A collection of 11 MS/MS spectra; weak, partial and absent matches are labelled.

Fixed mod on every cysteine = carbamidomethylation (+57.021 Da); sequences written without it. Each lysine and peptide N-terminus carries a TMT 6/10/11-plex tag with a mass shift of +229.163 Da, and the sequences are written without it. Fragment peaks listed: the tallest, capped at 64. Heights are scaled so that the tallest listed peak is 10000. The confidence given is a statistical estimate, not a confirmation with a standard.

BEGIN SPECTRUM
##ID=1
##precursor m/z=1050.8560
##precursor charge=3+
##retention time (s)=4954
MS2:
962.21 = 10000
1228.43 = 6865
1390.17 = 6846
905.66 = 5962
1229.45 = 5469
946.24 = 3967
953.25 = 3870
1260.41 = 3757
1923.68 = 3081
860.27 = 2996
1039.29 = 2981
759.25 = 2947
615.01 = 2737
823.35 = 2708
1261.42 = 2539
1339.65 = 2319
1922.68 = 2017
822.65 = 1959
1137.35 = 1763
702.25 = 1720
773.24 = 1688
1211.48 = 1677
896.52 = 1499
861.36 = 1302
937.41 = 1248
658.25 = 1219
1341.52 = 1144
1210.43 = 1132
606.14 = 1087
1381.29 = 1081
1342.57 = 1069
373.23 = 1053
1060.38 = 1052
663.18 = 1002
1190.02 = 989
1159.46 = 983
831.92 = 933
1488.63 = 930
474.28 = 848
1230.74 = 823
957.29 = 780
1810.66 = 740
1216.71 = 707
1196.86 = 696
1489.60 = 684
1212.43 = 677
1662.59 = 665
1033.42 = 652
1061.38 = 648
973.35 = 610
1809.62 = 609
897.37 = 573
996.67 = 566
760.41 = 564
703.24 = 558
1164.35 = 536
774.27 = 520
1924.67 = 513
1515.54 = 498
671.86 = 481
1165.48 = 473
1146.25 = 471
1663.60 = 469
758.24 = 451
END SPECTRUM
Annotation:
962.21,b16++
1228.43,y12
1390.17,b25++
905.66,b15++
1229.45,y12 iso1
946.24,y18++
1260.41,b10
860.27,y8
759.25,b5
615.01,y12++
823.35,b14-H2O++ or b14-NH3++
1261.42,b10 iso1
1922.68,b16
702.25,y6
773.24,y7
1211.48,y12-NH3
896.52,b15-H2O++
861.36,y8 iso1
937.41,y18-NH3++ or y18-H2O++
658.25,b4
1341.52,y13
1210.43,y12-H2O
1342.57,y13 iso1
373.23,y3
1060.38,y10
1190.02,b21++
1159.46,b9
831.92,b14++
1488.63,y14
474.28,y4
957.29,b7
1810.66,b15 iso1
1196.86,y23++
1489.60,y14 iso1
1212.43,y12-NH3 iso1
1662.59,b14
1061.38,y10 iso1
973.35,y9
1809.62,b15
996.67,y19++
760.41,b5 iso1
703.24,y6 iso1
774.27,y7 iso1
1515.54,b13
1146.25,b20++
1663.60,b14 iso1
758.24,b13++
Match: NQGETPTSDTPGTFFLPASLSANNTPTR (confident)
Modified residues: only the fixed ones | Formula: C133[13C]4H213N36[15N]O48 | Cleavages seen: 16 of 27 | Protein's organism: Mus musculus

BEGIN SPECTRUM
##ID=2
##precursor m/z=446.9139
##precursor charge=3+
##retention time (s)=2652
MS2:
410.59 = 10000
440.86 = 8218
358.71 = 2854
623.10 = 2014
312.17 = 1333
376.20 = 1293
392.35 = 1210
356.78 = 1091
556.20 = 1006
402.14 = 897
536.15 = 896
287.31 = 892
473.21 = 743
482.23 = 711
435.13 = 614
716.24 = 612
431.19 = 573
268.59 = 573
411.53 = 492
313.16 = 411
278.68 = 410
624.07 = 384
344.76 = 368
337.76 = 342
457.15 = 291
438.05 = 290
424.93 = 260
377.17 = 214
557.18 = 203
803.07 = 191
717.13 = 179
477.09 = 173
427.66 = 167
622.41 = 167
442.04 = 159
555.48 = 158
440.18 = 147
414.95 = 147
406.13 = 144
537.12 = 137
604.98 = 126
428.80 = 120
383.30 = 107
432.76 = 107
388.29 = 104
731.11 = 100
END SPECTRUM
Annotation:
440.86,parent-H2O+++
358.71,b4++
623.10,y3
312.17,y3++
376.20,y1
392.35,y4++
556.20,b3
402.14,b5++
536.15,y2
473.21,b6-H2O++
482.23,b6++
716.24,b4
268.59,y2++
624.07,y3 iso1
457.15,b2
377.17,y1 iso1
557.18,b3 iso1
717.13,b4 iso1
537.12,y2 iso1
Match: VQVCSCK (confident)
Modified residues: only the fixed ones | Formula: C50[13C]8H101N13[15N]2O16S2 | Cleavages seen: 5 of 6 | Protein's organism: Mus musculus

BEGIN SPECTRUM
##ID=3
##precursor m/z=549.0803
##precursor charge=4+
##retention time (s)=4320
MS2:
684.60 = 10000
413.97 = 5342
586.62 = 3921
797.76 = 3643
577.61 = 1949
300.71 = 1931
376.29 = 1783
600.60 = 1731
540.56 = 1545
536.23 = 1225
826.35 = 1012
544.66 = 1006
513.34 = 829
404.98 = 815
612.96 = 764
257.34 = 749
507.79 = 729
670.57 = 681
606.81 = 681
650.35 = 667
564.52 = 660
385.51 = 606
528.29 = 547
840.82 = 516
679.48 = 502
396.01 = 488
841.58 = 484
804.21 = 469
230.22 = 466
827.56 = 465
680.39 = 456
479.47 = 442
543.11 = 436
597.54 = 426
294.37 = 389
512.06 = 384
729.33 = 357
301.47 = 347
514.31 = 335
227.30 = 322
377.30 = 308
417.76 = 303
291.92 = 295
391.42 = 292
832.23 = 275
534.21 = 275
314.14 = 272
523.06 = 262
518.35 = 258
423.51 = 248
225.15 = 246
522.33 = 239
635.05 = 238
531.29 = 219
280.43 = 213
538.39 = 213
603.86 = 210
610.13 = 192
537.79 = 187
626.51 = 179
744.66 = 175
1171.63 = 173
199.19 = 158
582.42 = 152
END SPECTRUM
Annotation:
684.60,b8++ or b2
413.97,y5++
586.62,b6++
797.76,b10++
577.61,b6-H2O++
300.71,y3++
376.29,y1
600.60,y3
536.23,b5++ or y12+++
826.35,y5
544.66,parent-H2O++++
513.34,y2
804.21,y12++
294.37,b1++
512.06,y7++
729.33,y4
514.31,y2 iso1
377.30,y1 iso1
635.05,b7++
1171.63,b6
Match: KPSWLTPVPESHK (confident)
Modified residues: only the fixed ones | Formula: C94[13C]12H168N21[15N]3O25 | Cleavages seen: 8 of 12 | Protein's organism: Mus musculus

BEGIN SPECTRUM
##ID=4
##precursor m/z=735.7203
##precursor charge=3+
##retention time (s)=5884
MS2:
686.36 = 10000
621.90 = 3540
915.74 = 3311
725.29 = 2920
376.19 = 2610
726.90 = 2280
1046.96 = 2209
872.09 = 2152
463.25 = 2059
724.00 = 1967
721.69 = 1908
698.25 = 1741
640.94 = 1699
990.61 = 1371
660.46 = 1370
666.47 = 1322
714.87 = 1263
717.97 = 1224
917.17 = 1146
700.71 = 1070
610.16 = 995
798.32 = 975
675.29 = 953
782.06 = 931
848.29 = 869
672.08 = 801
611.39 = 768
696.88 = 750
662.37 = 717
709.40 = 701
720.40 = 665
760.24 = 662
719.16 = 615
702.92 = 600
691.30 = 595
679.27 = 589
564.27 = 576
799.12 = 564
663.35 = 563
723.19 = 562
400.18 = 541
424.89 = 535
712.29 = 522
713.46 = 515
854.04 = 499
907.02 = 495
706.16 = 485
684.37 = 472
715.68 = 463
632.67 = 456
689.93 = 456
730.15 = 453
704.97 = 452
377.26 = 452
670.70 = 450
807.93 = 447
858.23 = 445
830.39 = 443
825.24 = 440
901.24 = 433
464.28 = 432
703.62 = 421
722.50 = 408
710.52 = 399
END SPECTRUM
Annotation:
915.74,b15++
725.29,y4
376.19,y1
872.09,b14++
463.25,y2
640.94,b10++
798.32,y12++ or b13++
675.29,b11-H2O++
662.37,y10-H3PO4++
400.18,b2
684.37,b11++
377.26,y1 iso1
464.28,y2 iso1
Match: VAPLSSS[+79.9663]LDTSLDFSK (unlikely); or VAPLS[+79.9663]SSLDTSLDFSK (unlikely); or VAPLSS[+79.9663]SLDTSLDFSK (unlikely); or VAPLSSSLDT[+79.9663]SLDFSK (unlikely)
The peaks do not settle the modification site.

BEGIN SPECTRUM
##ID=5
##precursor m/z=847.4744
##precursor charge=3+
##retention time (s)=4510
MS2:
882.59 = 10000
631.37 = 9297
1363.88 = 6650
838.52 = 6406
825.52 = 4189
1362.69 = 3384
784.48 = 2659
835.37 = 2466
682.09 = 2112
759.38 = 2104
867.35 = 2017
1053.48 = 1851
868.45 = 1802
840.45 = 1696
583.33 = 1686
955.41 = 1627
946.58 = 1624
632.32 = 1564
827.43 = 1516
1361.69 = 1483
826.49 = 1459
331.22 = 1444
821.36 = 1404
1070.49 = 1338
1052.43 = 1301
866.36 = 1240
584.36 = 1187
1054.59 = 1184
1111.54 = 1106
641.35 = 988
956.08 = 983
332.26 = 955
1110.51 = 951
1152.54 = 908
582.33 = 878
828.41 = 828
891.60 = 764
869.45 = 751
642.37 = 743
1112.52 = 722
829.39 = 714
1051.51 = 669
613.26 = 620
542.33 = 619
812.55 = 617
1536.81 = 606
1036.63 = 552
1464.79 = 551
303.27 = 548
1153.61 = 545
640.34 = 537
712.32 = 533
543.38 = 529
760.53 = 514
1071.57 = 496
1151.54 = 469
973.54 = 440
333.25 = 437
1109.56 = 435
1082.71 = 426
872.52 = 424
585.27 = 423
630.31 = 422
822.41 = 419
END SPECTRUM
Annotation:
882.59,b16-H2O++
631.37,y4
784.48,b14++
835.37,b15++
759.38,y5
840.45,b6
583.33,a4
955.41,b17++ or y7-H2O
946.58,b17-H2O++
632.32,y4 iso1
891.60,b16++
812.55,a6
1036.63,b8
640.34,b11-H2O++
712.32,b5
760.53,y5 iso1
973.54,y7
872.52,y6
Match: VNPATQPVSSSAQATLQPGTK (probable)
Modified residues: only the fixed ones | Formula: C104[13C]8H188N28[15N]2O36 | Cleavages seen: 7 of 20 | Protein's organism: Mus musculus

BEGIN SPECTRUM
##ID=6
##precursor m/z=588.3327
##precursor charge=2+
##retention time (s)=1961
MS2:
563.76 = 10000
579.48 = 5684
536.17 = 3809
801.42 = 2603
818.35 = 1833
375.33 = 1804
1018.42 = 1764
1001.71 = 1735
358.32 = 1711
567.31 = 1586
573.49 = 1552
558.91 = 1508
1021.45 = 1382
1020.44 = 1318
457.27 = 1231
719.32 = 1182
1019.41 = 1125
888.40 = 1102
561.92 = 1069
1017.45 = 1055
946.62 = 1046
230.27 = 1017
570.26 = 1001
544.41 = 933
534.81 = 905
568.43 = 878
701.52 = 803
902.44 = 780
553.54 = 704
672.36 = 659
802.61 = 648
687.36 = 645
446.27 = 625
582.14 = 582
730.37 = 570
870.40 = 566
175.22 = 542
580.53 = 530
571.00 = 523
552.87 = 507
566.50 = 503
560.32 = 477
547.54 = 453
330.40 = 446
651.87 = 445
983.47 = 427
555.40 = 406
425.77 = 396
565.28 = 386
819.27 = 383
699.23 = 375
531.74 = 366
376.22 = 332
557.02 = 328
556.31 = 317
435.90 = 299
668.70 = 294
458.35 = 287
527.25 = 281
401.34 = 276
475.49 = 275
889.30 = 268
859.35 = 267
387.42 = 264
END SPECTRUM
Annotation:
579.48,parent-H2O++
801.42,b5
818.35,y7
375.33,y3
1001.71,b7
358.32,b1
457.27,b2
719.32,y6
888.40,b6
544.41,b3
672.36,b4
802.61,b5 iso1
870.40,b6-H2O
175.22,y1
983.47,b7-H2O
819.27,y7 iso1
376.22,y3 iso1
458.35,b2 iso1
527.25,b3-NH3
889.30,b6 iso1
Match: QVSQESLR (confident)
Modified residues: only the fixed ones | Formula: C46[13C]4H87N14[15N]O17 | Cleavages seen: 7 of 7 | Protein's organism: Mus musculus

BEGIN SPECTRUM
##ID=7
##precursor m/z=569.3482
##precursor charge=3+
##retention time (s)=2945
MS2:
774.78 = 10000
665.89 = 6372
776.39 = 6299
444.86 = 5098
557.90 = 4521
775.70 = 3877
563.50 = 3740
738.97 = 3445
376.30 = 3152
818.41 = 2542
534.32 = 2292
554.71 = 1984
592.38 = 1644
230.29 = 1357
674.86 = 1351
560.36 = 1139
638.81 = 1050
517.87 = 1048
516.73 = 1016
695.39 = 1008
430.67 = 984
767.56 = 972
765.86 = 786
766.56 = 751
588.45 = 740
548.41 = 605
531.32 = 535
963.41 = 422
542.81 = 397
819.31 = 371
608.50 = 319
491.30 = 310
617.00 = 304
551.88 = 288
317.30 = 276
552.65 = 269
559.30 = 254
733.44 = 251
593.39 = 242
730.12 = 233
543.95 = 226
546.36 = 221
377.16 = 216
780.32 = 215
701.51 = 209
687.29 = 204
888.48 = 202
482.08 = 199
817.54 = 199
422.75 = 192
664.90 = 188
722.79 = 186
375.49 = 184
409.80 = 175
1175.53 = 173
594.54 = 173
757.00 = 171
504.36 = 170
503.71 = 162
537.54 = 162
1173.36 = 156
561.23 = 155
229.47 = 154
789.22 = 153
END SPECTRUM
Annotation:
665.89,b8++
444.86,b4++
557.90,b6++
563.50,parent-H2O+++
376.30,y1
818.41,y5
592.38,y3
638.81,y7++
695.39,y8++
588.45,y6++
531.32,b3
819.31,y5 iso1
608.50,b7++
491.30,y2
317.30,b1
593.39,y3 iso1
377.16,y1 iso1
888.48,b4
Match: SLTKPETDK (confident)
Modified residues: only the fixed ones | Formula: C67[13C]12H135N14[15N]3O23 | Cleavages seen: 7 of 8 | Protein's organism: Mus musculus

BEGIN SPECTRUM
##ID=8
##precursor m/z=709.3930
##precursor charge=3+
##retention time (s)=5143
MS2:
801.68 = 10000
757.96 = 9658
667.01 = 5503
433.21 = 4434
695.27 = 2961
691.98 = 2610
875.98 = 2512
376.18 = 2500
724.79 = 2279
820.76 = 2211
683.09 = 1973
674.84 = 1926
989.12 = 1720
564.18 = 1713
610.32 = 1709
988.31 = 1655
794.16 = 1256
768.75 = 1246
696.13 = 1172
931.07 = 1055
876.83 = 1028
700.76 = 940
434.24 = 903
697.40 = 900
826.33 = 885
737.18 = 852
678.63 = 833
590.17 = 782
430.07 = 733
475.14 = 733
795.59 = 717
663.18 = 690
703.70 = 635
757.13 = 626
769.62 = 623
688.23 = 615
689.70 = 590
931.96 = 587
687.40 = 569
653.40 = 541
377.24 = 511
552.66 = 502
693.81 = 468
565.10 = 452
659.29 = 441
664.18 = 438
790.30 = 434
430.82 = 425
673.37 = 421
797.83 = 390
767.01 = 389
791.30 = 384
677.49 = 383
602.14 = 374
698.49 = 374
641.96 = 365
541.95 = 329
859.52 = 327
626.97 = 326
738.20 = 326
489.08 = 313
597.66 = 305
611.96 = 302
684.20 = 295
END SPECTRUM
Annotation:
667.01,b10++
695.27,b11++
875.98,b14++
376.18,y1
826.33,b13++
377.24,y1 iso1
Match: TELESTSEIIGFDVK (probable)
Modified residues: only the fixed ones | Formula: C89[13C]8H158N18[15N]2O32 | Cleavages seen: 4 of 14 | Protein's organism: Mus musculus

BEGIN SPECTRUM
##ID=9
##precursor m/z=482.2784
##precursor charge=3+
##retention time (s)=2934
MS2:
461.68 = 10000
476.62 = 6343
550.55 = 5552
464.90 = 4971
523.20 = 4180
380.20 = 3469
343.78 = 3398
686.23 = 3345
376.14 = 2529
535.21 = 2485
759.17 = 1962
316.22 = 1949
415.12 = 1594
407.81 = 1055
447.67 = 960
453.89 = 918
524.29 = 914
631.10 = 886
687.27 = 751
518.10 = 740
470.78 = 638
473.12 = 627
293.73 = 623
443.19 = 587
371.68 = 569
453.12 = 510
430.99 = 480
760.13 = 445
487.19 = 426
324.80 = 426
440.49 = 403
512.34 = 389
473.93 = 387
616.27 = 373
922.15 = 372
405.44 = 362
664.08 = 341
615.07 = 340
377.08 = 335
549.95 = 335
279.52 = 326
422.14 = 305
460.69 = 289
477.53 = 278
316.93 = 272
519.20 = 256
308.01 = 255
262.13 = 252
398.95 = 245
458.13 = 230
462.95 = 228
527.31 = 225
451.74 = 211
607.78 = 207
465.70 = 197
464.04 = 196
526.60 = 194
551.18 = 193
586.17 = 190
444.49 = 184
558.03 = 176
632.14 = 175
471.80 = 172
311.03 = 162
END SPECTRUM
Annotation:
461.68,b6++
523.20,y2
380.20,b5++
343.78,y3++
686.23,y3
376.14,y1
535.21,b7++
759.17,b5
316.22,b4++
407.81,y4++
524.29,y2 iso1
631.10,b4
687.27,y3 iso1
518.10,b3
760.13,b5 iso1
377.08,y1 iso1
519.20,b3 iso1
632.14,b4 iso1
Match: SSNLQYFK (confident)
Modified residues: only the fixed ones | Formula: C61[13C]8H107N13[15N]2O18 | Cleavages seen: 5 of 7 | Protein's organism: Mus musculus

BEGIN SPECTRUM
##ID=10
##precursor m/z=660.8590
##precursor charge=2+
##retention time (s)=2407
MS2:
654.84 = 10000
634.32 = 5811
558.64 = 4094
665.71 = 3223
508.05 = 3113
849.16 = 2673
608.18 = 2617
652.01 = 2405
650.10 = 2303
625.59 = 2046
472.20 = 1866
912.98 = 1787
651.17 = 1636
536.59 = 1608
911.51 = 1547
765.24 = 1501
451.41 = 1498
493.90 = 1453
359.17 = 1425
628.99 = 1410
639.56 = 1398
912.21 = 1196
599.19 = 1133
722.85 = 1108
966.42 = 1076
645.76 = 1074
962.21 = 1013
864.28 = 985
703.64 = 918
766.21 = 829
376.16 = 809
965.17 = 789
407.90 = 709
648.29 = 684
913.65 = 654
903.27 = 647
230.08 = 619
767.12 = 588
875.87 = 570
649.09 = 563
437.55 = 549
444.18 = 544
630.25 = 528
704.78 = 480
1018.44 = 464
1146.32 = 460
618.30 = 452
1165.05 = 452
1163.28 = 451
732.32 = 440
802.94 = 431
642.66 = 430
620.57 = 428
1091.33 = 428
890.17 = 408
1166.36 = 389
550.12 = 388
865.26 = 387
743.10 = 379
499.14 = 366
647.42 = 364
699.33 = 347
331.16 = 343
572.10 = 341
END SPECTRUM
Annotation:
665.71,y5
849.16,y7
652.01,parent-H2O++
472.20,b2
359.17,b1
962.21,y8
648.29,y5-NH3
444.18,a2
1018.44,b7
331.16,a1
Match: ELPSSFQQR (probable)
Modified residues: only the fixed ones | Formula: C55[13C]4H94N15[15N]O18 | Cleavages seen: 4 of 8 | Protein's organism: Mus musculus

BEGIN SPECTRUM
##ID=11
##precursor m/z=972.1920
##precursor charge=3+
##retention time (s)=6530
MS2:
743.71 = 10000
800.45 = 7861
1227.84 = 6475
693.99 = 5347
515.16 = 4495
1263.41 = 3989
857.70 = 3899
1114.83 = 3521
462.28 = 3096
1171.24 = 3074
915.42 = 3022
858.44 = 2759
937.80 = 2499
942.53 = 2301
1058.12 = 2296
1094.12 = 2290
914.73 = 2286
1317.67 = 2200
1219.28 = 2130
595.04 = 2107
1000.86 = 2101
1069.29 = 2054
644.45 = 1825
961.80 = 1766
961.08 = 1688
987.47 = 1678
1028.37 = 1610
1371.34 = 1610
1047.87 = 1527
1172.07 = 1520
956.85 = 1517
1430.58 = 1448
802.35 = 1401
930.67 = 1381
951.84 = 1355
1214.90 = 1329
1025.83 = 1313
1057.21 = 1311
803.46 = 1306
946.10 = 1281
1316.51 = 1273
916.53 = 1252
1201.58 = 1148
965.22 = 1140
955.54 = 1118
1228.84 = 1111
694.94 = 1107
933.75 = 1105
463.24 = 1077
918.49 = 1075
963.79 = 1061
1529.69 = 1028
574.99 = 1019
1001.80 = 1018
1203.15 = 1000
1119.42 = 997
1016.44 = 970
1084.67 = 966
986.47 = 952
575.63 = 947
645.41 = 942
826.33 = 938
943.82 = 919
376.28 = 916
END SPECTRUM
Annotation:
743.71,b11++
800.45,b12++
693.99,b10++
515.16,b7++
857.70,b13++
462.28,y4
915.42,y8
1094.12,y20++
914.73,b14++
595.04,b8++
1000.86,b16++
644.45,b9++
802.35,y7
1057.21,b17++
1316.51,y12
916.53,y8 iso1
1201.58,y11
965.22,b15++
463.24,y4 iso1
986.47,y9
Match: RLTQNADCVVVLDNTALNLIATDR (confident)
Modified residues: only the fixed ones | Formula: C120[13C]4H213N36[15N]O41S | Cleavages seen: 13 of 23 | Protein's organism: Mus musculus

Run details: Organism(s): Mus musculus. Proteins were proteolysed with trypsin. Fragmentation type: CID. Fragments were measured at unit resolution, so match them within 0.5 m/z.